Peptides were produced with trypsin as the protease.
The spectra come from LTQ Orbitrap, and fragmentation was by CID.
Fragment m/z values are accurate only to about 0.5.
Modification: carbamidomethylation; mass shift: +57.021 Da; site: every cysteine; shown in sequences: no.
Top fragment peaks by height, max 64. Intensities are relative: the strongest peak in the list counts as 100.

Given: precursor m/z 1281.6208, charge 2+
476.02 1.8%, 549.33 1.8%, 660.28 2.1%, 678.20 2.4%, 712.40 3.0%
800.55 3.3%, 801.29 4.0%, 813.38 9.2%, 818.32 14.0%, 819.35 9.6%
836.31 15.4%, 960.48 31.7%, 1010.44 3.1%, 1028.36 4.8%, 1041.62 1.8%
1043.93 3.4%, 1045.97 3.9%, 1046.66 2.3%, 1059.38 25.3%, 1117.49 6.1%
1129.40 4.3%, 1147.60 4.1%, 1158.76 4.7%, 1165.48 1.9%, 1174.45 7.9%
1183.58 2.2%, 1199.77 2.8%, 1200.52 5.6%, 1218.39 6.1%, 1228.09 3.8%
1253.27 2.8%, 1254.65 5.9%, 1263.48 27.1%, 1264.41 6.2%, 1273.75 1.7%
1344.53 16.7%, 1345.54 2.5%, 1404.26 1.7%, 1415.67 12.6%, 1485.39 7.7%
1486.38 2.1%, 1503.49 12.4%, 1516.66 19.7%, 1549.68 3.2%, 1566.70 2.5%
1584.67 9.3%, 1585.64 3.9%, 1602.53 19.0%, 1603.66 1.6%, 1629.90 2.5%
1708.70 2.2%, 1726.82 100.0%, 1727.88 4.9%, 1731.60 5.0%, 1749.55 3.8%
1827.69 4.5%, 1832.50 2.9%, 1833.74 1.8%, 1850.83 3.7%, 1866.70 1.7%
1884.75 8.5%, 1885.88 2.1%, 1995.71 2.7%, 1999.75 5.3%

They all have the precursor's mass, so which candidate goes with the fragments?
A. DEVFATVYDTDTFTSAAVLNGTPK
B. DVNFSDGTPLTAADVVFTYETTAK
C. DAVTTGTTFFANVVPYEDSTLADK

Answer B: DVNFSDGTPLTAADVVFTYETTAK.

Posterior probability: 0.99
Ion assignments: 476.02 = b4, 660.28 = b6-18, 678.20 = b6, 712.40 = y6, 813.38 = y7, 818.32 = b8-18, 836.31 = b8, 960.48 = y8, 1028.36 = b10-18, 1043.93 = y20^2+, 1059.38 = y9, 1117.49 = y21^2+, 1129.40 = b11-18, 1147.60 = b11, 1174.45 = y22^2+, 1200.52 = b12-18, 1218.39 = b12, 1344.53 = y12, 1345.54 = y12 13C, 1415.67 = y13, 1503.49 = b15, 1516.66 = y14, 1584.67 = b16-18, 1602.53 = b16, 1603.66 = b16 13C, 1629.90 = y15, 1708.70 = y16-18, 1726.82 = y16, 1727.88 = y16 13C, 1731.60 = b17-18, 1749.55 = b17, 1827.69 = y17, 1850.83 = b18, 1884.75 = y18, 1885.88 = y18 13C, 1995.71 = b19-18, 1999.75 = y19